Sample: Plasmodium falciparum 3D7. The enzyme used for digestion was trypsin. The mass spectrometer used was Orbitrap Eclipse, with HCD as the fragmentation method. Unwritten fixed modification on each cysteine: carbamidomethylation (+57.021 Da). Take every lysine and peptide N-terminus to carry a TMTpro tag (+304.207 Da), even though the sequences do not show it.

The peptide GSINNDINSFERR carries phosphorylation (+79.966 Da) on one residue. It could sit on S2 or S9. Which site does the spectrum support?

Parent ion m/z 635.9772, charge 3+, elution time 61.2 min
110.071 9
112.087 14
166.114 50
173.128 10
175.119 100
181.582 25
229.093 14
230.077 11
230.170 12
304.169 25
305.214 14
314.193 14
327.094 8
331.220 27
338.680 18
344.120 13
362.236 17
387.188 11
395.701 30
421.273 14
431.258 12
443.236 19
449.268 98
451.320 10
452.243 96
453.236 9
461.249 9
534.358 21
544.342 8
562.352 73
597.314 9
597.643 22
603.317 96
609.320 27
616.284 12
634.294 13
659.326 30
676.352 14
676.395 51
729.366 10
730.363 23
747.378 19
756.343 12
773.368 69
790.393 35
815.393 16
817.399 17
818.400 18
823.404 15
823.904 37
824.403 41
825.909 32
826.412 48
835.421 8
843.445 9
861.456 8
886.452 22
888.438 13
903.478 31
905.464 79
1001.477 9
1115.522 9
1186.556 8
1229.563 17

S9 is the modified position, so the peptide reads GSINNDINS[Phospho]FERR. S9, not S2, is consistent with b2 at 449.268, b3 at 562.352 and b6 at 905.464.

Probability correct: 99%
Assigned peaks:
175.119: y1
449.268: b2
603.317: p-H3PO4+++
452.243: y7-H3PO4++
905.464: b6
562.352: b3
676.395: b4
166.114: y2++
790.393: y6-H3PO4
903.478: y7-H3PO4
395.701: y6-H3PO4++
331.220: y2
304.169: y4++
534.358: a3
443.236: y3-NH3
338.680: y5-H3PO4++
362.236: b1
676.352: y5-H3PO4
305.214: tag ion
229.093: NN internal
314.193: y2-NH3
112.087: immonium R-NH3
421.273: a2
344.120: NND internal
888.438: b6-NH3
431.258: b2-H2O
230.077: ND internal
544.342: b3-H2O